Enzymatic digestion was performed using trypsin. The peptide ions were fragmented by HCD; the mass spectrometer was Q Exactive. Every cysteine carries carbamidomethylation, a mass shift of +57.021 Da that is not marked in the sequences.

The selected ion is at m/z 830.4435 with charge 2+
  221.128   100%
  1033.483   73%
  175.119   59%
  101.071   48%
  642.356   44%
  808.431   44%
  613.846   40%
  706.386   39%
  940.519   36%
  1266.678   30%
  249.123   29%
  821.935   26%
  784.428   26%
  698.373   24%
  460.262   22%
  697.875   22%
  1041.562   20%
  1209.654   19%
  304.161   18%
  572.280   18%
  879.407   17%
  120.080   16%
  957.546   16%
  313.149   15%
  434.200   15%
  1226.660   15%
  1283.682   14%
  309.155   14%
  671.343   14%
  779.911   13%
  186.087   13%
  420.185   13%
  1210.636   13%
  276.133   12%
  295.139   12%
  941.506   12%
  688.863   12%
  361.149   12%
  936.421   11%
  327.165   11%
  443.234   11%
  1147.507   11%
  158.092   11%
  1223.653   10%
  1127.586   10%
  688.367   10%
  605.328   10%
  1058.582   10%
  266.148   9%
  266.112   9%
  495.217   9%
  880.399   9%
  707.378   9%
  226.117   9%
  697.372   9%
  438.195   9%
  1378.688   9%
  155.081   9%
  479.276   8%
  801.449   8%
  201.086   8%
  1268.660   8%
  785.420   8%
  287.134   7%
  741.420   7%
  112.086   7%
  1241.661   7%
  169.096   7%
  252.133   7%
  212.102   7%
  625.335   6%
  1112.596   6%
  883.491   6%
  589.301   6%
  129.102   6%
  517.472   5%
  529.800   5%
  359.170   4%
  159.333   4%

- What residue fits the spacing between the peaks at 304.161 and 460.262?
  The residue mass of arginine (R) is 156.101, which matches the gap of 156.101.

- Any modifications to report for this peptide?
  The answer is no.

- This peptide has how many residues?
  It has 15 residues.

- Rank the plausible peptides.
  TFQGPATGVIVERER
Estimated probability: 0.99
Also possible: none

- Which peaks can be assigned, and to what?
  221.128  a2
175.119  y1
101.071  Imm-Q
642.356  y12^2
613.846  y11^2
706.386  y13^2
940.519  y8-NH3
1266.678  y12-NH3
249.123  b2
821.935  prec-NH3^2
784.428  y6-NH3
698.373  y13-NH3^2 M+1
460.262  y3
697.875  y13-NH3^2
1041.562  y9-NH3
1209.654  y11-NH3
304.161  y2
572.280  y4-NH3
120.080  Imm-F
957.546  y8
434.200  b4
671.343  y5-NH3
779.911  y14^2
186.087  int. QG
276.133  int. FQ
327.165  int. GPAT
443.234  y3-NH3
158.092  y1-NH3
688.367  y5
605.328  y11-NH3^2
1058.582  y9
226.117  int. GPA
697.372  y13-H2O^2
155.081  int. GP
479.276  y8^2
801.449  y6
287.134  y2-NH3
112.086  Imm-R-NH3
169.096  int. PA
1112.596  y10-NH3
883.491  y7-NH3
589.301  y4
529.800  y9^2
359.170  b3-H2O

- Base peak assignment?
  m/z 221.128, ion a2, the first 2 residues (TF), charge 1+, minus CO.

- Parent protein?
  Ribulose bisphosphate carboxylase large chain (rbcL, Q9TK52), residues 151 to 165.

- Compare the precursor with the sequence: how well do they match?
  The m/z calculates to 830.4443, so the error is -0.9 ppm.